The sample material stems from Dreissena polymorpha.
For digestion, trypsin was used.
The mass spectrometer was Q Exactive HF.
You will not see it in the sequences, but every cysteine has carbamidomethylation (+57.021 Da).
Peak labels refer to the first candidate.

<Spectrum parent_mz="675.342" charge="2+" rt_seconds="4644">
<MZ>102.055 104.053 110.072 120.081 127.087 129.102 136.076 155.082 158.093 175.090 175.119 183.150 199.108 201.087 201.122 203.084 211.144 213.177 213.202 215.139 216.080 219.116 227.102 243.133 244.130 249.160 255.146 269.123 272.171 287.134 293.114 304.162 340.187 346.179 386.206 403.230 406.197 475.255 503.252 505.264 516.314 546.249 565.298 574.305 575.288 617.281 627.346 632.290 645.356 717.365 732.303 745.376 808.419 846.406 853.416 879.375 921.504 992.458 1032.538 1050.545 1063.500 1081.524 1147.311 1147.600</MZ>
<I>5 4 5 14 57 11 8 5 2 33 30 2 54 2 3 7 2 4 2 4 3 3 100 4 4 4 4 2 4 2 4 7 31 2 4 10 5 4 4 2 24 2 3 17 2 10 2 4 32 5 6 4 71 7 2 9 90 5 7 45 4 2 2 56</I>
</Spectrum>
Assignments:
y1+ +R 175.119
y2+ +E 304.162
y3+ +V 403.230
y4+ +L 516.314
y5+ +E 645.356
y6+ +Y 808.419
y7+ +L 921.504
y8+ +E 1050.545
y9+ +P 1147.600
y9++ 574.305
b2+ +AM 203.084
y1-NH3+ 158.093
y2-NH3+ 287.134
y3-NH3+ 386.206
y5-H2O+ 627.346
y8-H2O+ 1032.538
y9-H2O++ 565.298
a2+ 175.090
int PE-CO 199.108
int EL-CO 215.139
int PE 227.102
int EL 243.133
int YE 293.114
int PEL 340.187
int ELY 406.197
int PELY 503.252
int YELV 505.264
int PELYE 632.290
int PELYEL 745.376
imm. E 102.055
imm. M 104.053
imm. Y 136.076
Candidate: AMPELYELVER (firm)
Chemical formula: C60H96N14O19S | Taxon: Dreissena polymorpha | Order taken from the database: A1-M2
Apparently also in the isolation window: M[Oxidation]VVTGAAAEIALFDACNPR (3+), giving y2+ 272.171, b3+ 346.179, y4+ 546.249, b6+ 575.288, y5+ 617.281, b8+ 717.365, b9+ 846.406, y7+ 879.375, y8+ 992.458, y9+ 1063.500